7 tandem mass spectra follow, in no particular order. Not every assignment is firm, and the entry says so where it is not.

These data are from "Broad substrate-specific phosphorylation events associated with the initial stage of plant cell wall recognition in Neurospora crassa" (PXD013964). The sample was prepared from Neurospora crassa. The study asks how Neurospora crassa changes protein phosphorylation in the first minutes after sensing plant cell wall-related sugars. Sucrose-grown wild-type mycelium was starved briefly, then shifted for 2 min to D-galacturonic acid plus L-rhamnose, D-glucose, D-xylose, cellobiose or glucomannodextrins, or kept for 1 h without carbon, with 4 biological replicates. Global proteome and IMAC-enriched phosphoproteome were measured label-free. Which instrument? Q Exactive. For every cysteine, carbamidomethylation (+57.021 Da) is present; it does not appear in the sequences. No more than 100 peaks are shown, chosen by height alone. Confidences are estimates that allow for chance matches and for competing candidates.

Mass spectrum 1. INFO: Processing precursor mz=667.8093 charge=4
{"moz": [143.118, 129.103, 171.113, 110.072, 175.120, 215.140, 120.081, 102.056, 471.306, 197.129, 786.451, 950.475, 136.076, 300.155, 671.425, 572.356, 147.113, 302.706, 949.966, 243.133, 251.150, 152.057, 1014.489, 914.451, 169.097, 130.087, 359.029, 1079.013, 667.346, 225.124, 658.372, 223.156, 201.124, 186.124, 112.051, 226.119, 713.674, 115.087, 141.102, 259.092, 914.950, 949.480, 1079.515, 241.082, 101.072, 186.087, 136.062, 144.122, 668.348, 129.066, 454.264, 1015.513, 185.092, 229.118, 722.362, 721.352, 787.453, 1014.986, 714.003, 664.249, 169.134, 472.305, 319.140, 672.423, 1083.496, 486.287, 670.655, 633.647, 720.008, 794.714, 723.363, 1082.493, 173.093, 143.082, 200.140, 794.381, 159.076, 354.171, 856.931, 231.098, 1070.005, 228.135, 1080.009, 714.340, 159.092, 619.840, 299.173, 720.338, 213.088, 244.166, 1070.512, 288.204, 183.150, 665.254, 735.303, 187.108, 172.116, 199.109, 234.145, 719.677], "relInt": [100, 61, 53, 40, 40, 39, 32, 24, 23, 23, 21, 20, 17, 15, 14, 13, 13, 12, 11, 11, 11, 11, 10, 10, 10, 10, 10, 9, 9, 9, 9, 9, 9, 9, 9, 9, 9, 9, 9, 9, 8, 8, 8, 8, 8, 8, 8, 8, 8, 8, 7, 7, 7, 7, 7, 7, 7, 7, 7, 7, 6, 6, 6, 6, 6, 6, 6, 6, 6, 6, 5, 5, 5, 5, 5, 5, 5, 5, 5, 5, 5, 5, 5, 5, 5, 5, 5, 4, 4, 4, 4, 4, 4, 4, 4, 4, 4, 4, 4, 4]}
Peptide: AVEIEEADS(ph)EREEEGKDVTPAKR as its M+1 isotope
Chance of being right: 99%
Residues the ladder does not order: A1-V2, I4-E14, G15-K16, P20-K22
Matched peaks: 102.056 imm(E), 143.118 a2, 144.122 a2 isotope, 171.113 b2, 172.116 b2 isotope, 175.120 y1, 300.155 b3, 471.306 y4, 472.305 y4 isotope, 486.287 y9++, 572.356 y5, 671.425 y6, 672.423 y6 isotope, 786.451 y7, 787.453 y7 isotope, 856.931 y15-H3PO4++, 914.451 y16-H3PO4++, 914.950 y16-H3PO4++ isotope, 949.966 y17-H3PO4++, 950.475 y17-H3PO4++ isotope, 1014.489 y18-H3PO4++, 1014.986 y18-H3PO4++ isotope, 1079.013 y19-H3PO4++, 1079.515 y19-H3PO4++ isotope, 1080.009 y19-H3PO4++ 2nd isotope

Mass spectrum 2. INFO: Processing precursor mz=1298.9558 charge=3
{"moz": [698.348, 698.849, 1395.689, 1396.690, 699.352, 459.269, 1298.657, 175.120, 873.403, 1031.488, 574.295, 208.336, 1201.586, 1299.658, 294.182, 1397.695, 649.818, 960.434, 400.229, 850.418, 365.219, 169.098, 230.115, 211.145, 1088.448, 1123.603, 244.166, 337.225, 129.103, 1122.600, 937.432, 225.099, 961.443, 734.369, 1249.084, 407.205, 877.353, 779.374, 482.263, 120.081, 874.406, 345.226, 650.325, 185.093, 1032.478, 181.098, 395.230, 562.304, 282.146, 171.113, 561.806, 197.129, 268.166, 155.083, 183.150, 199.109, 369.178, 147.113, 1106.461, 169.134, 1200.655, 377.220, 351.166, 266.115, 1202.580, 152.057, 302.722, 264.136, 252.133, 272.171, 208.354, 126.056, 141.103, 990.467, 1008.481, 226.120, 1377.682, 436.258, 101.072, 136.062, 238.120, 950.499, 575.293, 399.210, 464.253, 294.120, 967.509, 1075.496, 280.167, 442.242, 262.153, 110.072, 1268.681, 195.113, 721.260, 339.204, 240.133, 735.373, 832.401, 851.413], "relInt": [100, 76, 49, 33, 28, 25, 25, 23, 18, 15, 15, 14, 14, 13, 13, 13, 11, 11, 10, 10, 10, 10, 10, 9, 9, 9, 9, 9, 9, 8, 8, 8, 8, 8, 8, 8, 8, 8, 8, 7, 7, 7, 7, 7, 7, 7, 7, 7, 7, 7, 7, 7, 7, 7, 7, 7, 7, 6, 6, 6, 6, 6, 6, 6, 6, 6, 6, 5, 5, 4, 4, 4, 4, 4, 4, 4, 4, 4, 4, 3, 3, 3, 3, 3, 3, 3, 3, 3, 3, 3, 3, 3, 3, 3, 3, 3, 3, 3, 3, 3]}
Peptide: no reliable match

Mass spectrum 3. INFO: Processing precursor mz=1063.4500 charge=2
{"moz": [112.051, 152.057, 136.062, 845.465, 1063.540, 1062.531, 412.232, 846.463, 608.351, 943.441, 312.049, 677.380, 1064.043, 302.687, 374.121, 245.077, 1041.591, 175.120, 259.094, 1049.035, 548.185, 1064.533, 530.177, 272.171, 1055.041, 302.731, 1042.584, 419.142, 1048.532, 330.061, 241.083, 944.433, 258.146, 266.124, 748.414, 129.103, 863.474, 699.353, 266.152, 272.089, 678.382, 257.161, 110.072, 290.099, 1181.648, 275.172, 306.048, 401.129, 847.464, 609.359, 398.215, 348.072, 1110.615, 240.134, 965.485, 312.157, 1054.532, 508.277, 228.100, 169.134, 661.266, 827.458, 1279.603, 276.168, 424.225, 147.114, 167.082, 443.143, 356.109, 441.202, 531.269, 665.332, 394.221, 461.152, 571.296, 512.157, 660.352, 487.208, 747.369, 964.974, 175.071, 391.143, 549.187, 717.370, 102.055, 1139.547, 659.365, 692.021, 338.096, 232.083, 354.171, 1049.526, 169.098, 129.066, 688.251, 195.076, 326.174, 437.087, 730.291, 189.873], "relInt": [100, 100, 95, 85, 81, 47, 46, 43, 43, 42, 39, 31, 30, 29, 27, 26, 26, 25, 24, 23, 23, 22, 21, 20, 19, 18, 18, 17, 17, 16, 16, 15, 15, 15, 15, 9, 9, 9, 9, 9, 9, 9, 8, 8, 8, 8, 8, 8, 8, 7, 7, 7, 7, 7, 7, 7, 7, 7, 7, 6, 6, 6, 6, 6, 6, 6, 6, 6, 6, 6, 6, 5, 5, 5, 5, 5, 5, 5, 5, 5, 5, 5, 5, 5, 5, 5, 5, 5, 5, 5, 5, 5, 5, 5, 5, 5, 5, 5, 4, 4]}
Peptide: unidentified

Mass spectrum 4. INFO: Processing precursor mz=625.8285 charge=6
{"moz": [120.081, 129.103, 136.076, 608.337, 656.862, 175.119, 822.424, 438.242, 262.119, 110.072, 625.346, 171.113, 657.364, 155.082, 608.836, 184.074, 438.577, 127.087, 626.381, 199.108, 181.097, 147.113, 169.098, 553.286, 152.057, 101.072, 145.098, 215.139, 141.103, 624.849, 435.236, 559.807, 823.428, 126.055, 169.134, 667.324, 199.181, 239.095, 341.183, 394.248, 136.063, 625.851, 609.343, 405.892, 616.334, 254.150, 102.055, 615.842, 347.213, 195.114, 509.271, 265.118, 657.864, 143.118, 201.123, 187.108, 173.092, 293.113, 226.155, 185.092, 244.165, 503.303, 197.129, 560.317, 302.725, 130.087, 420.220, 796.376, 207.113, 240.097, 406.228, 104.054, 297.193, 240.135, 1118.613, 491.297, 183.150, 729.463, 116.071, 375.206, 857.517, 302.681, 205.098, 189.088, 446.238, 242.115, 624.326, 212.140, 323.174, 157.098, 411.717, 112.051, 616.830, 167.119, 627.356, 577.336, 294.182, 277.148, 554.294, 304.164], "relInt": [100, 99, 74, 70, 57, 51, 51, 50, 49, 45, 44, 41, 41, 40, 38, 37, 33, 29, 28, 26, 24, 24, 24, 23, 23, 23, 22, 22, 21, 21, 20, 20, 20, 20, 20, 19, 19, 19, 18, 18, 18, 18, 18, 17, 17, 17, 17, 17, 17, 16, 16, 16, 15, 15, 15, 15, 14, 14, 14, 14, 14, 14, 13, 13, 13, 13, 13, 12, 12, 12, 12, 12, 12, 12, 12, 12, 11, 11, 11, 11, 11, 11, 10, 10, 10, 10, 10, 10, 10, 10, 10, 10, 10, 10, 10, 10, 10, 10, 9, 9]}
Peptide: not identified

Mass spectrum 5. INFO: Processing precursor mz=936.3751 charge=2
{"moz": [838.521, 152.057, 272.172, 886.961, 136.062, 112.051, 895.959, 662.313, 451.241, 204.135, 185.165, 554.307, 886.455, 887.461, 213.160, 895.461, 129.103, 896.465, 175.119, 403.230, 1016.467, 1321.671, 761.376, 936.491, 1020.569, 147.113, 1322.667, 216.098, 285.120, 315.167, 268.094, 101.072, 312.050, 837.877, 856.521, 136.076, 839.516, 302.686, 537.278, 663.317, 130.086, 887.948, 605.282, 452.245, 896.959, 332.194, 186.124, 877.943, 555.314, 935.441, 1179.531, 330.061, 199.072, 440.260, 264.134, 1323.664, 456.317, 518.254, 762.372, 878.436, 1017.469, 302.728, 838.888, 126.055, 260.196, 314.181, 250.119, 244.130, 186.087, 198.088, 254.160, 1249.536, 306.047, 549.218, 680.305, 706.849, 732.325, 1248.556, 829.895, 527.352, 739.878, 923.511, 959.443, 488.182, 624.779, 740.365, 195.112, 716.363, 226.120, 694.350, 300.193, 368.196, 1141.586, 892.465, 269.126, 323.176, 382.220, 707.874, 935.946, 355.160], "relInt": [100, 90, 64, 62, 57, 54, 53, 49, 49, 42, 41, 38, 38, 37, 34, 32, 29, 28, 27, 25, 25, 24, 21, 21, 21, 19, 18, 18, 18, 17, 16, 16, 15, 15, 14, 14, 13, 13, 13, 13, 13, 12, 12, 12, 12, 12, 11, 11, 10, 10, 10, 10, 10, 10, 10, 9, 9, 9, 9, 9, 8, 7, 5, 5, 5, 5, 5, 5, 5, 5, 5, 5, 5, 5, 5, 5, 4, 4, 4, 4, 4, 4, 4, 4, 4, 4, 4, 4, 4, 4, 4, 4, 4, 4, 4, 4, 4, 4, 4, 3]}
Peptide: VLSQS(ph)YGS(ph)EVGSDAQGK
Chance of being right: 95%
Residues the ladder does not order: V1-L2, Q4-E9
Matched peaks: 101.072 imm(Q), 129.103 y1-H2O, 130.086 y1-NH3, 136.076 imm(Y), 147.113 y1, 185.165 a2, 186.124 y2-H2O, 204.135 y2, 213.160 b2, 226.120 internal-VGS-H2O, 244.130 internal-VGS, 300.193 b3, 314.181 y3-H2O, 315.167 y3-NH3, 332.194 y3, 403.230 y4, 518.254 y5, 549.218 y11-NH3++, 605.282 y6, 662.313 y7, 663.317 y7 isotope, 761.376 y8, 762.372 y8 isotope, 959.443 y10-H3PO4, 1016.467 y11-H3PO4, 1017.469 y11-H3PO4 isotope, 1179.531 y12-H3PO4

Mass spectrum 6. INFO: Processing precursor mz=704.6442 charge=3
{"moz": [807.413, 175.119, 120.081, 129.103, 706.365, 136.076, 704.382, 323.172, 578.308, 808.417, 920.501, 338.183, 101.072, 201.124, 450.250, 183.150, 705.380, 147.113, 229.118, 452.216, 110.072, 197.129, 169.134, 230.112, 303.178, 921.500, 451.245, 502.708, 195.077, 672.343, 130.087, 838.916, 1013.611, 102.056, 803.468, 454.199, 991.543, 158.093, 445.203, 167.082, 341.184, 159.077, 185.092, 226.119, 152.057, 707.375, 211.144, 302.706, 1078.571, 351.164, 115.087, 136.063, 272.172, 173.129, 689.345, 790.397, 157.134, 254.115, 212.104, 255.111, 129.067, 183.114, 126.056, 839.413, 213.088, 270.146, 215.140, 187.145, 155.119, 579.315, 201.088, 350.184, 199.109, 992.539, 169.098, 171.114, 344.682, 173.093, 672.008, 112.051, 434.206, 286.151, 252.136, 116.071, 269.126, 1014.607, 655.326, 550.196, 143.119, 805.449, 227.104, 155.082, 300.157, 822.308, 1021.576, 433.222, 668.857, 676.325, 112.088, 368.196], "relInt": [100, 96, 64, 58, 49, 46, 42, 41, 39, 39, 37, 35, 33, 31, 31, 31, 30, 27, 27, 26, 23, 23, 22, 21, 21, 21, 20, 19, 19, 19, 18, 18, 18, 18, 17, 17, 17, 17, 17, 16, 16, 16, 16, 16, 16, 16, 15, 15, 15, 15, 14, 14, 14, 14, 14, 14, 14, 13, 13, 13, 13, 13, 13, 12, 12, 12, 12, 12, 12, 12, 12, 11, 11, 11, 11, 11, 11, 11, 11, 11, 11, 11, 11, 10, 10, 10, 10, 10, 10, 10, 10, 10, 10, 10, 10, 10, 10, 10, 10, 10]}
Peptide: not identified

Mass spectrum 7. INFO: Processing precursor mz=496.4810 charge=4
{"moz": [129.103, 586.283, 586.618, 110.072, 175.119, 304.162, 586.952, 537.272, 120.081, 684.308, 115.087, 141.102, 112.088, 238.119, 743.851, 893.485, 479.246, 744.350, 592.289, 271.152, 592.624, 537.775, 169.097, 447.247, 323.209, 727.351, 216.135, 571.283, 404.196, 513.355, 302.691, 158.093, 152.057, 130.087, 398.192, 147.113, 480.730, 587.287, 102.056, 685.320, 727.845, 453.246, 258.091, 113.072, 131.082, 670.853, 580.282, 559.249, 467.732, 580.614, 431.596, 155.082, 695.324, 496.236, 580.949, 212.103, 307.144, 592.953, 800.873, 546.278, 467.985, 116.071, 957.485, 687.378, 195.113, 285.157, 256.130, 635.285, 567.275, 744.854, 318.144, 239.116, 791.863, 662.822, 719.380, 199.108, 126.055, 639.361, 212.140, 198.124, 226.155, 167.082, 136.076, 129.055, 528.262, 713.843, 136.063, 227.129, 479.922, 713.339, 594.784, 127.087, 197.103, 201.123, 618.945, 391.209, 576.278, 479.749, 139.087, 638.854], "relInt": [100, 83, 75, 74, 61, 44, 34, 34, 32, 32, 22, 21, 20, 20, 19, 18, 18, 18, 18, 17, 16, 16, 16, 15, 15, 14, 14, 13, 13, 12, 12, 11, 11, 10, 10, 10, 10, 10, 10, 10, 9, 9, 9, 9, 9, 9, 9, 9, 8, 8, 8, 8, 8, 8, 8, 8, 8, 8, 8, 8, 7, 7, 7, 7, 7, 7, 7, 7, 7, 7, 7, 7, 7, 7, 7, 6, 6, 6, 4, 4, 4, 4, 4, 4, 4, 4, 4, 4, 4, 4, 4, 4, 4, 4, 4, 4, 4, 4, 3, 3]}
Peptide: KGGRPGGSDLSSARGS(ph)EER
Chance of being right: 60%
Alternatives: KGGRPGGSDLSS(ph)ARGSEER [20%]; KGGRPGGSDLS(ph)SARGSEER [20%]
Matched peaks for the first candidate: 102.056 imm(E), 112.088 imm(R-NH3), 113.072 b3-H2O++, 158.093 y1-NH3, 169.097 b2-NH3, 175.119 y1, 212.103 internal-PGG, 271.152 internal-GGR, 304.162 y2, 398.192 b9-NH3++, 480.730 y9-H3PO4++, 537.272 y10-H3PO4++, 537.775 y10-H3PO4++ isotope, 559.249 y5-H3PO4, 594.784 y11-H3PO4++, 618.945 y18+++, 695.324 y14-H3PO4++, 743.851 y15-H3PO4++, 744.350 y15-H3PO4++ isotope, 744.854 y15-H3PO4++ 2nd isotope